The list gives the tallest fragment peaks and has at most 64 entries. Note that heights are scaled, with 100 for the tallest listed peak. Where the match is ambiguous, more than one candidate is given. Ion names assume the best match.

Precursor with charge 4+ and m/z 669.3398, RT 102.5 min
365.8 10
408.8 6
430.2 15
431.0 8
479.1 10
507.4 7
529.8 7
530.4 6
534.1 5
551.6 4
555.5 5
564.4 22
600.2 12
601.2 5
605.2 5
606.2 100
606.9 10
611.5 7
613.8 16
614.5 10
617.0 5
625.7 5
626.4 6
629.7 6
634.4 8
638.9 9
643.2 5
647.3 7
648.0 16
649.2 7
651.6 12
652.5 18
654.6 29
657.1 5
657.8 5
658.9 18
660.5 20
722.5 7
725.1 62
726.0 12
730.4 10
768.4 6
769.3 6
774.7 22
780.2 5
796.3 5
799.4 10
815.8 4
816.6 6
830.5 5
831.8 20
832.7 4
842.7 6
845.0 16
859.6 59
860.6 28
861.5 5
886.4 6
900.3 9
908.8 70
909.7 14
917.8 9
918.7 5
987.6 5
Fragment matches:
  365.8 b6^2
  430.2 b7^2 or y7^2
  479.1 b8^2
  530.4 b4
  564.4 b10^2
  606.2 y16^3 or b16^3
  613.8 b11^2
  722.5 y6
  725.1 y12^2
  730.4 b6
  774.7 y13^2
  799.4 y21^3
  831.8 y14^2
  859.6 y7
  860.6 y7+i
  908.8 y16^2 or b16^2
  987.6 y8
Interpretation: (+43.01)-VHIHAEEPGNVLNYAQHYGELIK
Confidence: 80%

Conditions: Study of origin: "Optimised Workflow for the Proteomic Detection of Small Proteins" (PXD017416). Sample origin: Bacillus subtilis subsp. subtilis str. 168. Conditions of this sample: strain: 168 trp+; material: cells; extract: Lys-C digest; method: LTQ Orbitrap Elite, CID. Peptides were fragmented with CID. Fragment m/z values are accurate only to about 0.5.